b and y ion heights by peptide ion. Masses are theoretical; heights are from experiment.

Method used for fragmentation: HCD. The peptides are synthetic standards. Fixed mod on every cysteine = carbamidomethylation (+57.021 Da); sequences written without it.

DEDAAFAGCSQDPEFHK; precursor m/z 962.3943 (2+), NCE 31
147.113 4 y1
245.077 22 b2
284.172 18 y2
360.104 54 b3
431.141 44 b4
431.240 14 y3
502.178 43 b5
574.245 3 y9²⁺
602.756 4 y10²⁺
638.275 8 y11²⁺
649.246 14 b6
657.336 100 y5
711.809 12 y12²⁺
720.284 7 b7
747.328 5 y13²⁺
772.362 11 y6
777.305 3 b8
782.846 4 y14²⁺
840.360 3 y15²⁺
900.421 6 y7
987.453 19 y8
1147.484 13 y9
1204.505 65 y10
1275.542 54 y11
1422.611 31 y12
1493.648 12 y13

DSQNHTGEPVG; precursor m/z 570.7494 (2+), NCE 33
175.108 5 y2
203.066 8 b2
272.160 64 y3
331.125 3 b3
435.173 13 b8²⁺
483.699 85 b9²⁺
533.233 8 b10²⁺
582.227 11 b5
683.274 10 b6
740.296 7 b7
810.374 3 y8
869.338 100 b8
966.391 3 b9

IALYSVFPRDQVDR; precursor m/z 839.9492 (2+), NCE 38
175.119 100 y1
185.128 74 b2
290.146 6 y2
298.213 31 b3
389.214 2 y3
443.230 7 y7²⁺
461.276 2 b4
516.765 6 y8²⁺
517.273 52 y4
548.308 1 b5
566.299 4 y9²⁺
609.815 4 y10²⁺
632.300 10 y5
691.347 5 y11²⁺
747.889 7 y12²⁺
783.407 8 y13²⁺
794.445 1 b7
885.454 3 y7
1047.599 2 b9
1162.625 19 b10
1290.684 1 b11
1504.779 17 b13

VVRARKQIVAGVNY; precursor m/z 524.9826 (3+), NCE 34
182.081 49 y1
199.144 1 b2
291.695 1 b5²⁺
296.124 13 y2
355.245 2 b3
355.743 1 b6²⁺
419.772 2 b7²⁺
426.282 2 b4
476.314 2 b8²⁺
525.848 6 b9²⁺
561.367 10 b10²⁺
582.383 2 b5
589.878 100 b11²⁺
639.412 51 b12²⁺
696.433 59 b13²⁺
710.478 1 b6
1178.748 1 b11

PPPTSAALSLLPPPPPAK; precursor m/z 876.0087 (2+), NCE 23
147.113 1 y1
195.113 6 b2
315.203 1 y3
393.213 2 b4
412.255 7 y4
480.245 4 b5
509.308 15 y5
551.282 5 b6
606.361 11 y6
622.320 6 b7
703.414 100 y7
735.404 13 b8
778.956 20 y16²⁺
816.498 14 y8
822.436 5 b9
827.482 81 y17²⁺
929.582 6 y9
935.520 12 b10
1016.614 15 y10
1048.604 73 b11
1129.698 5 y11
1145.656 5 b12
1200.735 5 y12
1242.709 5 b13
1271.772 2 y13
1339.762 4 b14
1556.905 10 y16

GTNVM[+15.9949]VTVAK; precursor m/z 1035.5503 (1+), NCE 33
147.113 6 y1
218.150 25 y2
273.119 40 b3
317.218 23 y3
372.188 58 b4
418.266 100 y4
517.334 52 y5
519.223 59 b5
618.292 40 b6
664.370 31 y6
719.339 40 b7
818.408 14 b8
889.445 10 b9

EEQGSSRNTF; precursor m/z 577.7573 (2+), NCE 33
166.086 26 y1
259.092 8 b2
267.134 11 y2
537.278 7 y4
624.310 30 y5
711.342 30 y6
768.363 100 y7
888.381 5 b8
896.422 39 y8

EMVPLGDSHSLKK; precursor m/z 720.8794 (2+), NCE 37
147.113 13 y1
261.090 97 b2
275.208 9 y2
360.159 5 b3
436.235 11 y8²⁺
475.324 11 y4
492.777 11 y9²⁺
541.304 37 y10²⁺
612.383 8 y5
699.415 30 y6
814.442 6 y7
871.463 54 y8
984.547 32 y9
1081.600 100 y10

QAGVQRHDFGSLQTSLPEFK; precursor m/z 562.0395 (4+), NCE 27
147.113 7 y1
200.103 3 b2
260.642 15 y4²⁺
294.181 26 y2
395.192 2 b11³⁺
411.224 3 y7²⁺
432.886 4 b12³⁺
475.253 2 y8²⁺
475.573 6 b13³⁺
484.251 2 b5
509.255 6 b14³⁺
520.277 100 y4
538.266 3 b15³⁺
548.768 29 b10²⁺
592.284 31 b11²⁺
633.361 18 y5
648.826 36 b12²⁺
651.326 2 b18³⁺
700.348 5 b19³⁺
706.364 5 y19³⁺
712.855 23 b13²⁺
720.393 29 y6
763.379 5 b14²⁺
777.411 2 b7
806.895 7 b15²⁺
821.440 39 y7
863.437 2 b16²⁺
949.499 3 y8

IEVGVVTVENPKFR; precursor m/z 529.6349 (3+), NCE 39
175.119 18 y1
243.134 100 b2
274.171 3 y4²⁺
322.187 10 y2
331.193 4 y5²⁺
342.202 3 b3
395.714 6 y6²⁺
399.224 3 b4
445.248 12 y7²⁺
450.282 3 y3
495.772 25 y8²⁺
498.292 1 b5
545.306 15 y9²⁺
547.335 45 y4
594.840 1 y10²⁺
623.351 4 y11²⁺
661.378 41 y5
672.885 1 y12²⁺
737.407 1 y13²⁺
790.421 60 y6
889.489 40 y7
990.537 84 y8
1089.605 35 y9
1188.674 2 y10
1245.695 7 y11

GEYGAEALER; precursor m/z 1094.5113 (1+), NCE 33
175.119 100 y1
187.071 7 b2
304.162 11 y2
350.135 9 b3
407.156 11 b4
417.246 10 y3
478.193 15 b5
488.283 69 y4
607.236 14 b6
617.325 6 y5
678.273 17 b7
688.362 5 y6
745.384 8 y7
791.357 7 b8
908.447 54 y8
920.400 3 b9
1037.490 2 y9